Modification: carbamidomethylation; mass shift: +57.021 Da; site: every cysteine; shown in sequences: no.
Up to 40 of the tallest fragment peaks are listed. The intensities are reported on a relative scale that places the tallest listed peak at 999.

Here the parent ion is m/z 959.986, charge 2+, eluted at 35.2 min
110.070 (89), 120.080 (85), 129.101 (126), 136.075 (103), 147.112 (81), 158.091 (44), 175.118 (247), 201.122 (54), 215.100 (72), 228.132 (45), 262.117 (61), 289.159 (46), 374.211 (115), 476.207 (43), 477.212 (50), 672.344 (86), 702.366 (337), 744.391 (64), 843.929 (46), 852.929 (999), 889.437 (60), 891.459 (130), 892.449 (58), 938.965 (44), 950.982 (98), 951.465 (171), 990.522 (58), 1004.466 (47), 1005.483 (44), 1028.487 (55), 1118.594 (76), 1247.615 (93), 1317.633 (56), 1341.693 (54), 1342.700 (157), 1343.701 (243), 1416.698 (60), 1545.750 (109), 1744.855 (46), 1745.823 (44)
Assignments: no ion series assigned
Match: none found

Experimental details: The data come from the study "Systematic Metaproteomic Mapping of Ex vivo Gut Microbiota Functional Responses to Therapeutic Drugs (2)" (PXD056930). Sample details: organism: human gut metagenome; material: feces (ex vivo cultured gut microbiota). The peptides come from proteins digested with trypsin. Peptides were fragmented with HCD and the spectra were recorded on Orbitrap Exploris 480.